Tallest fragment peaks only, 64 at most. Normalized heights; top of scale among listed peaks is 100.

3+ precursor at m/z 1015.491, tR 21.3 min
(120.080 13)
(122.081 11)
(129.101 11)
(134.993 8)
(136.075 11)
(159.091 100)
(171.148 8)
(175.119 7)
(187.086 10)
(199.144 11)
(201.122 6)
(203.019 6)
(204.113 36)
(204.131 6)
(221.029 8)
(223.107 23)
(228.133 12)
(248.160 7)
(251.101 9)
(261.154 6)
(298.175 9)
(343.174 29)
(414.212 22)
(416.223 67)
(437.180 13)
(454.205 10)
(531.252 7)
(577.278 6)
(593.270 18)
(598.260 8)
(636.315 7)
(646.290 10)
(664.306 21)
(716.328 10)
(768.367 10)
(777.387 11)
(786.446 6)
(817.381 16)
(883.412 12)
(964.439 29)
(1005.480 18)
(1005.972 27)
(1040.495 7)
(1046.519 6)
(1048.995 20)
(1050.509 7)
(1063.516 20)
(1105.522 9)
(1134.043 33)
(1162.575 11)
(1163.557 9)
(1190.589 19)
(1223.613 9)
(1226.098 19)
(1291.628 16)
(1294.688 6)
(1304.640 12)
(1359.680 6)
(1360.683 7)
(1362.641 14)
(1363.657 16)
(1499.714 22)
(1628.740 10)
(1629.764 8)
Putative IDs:
1) SYWKSLGISPFHEFAEVVFTANDSGPR as its M+3 isotope (90%)
Elemental formula: C141H201N35O41
Calculated monoisotopic mass: 3040.4719 Da
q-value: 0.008
Species: Bos taurus
Interpreted peaks: immonium W 159.09, y4 416.22, y9 964.44, a2 223.11, y10 1063.52, b21-NH3++ 1190.59, y12 1291.63, y8 817.38, y13 1362.64, immonium F 120.08, b3 437.18, b23-H2O++ 1304.64, y11 1162.58, VV internal 199.14, immonium Y 136.08, y7 716.33, b2 251.10, ISP internal 298.18, VV-CO internal 171.15, y5 531.25, y1 175.12, SL internal 201.12

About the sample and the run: Sample from Mus musculus. Transgenic mice expressing human transthyretin S52P were seeded with amyloid fibrils to model cardiac ATTR amyloidosis. Amyloid deposits in heart and tongue were microdissected and analysed by proteomics, and alpha2-antiplasmin knockout was tested for effect on amyloid deposition. The peptides come from proteins digested with trypsin. Fragmentation by HCD; spectra measured on Q Exactive.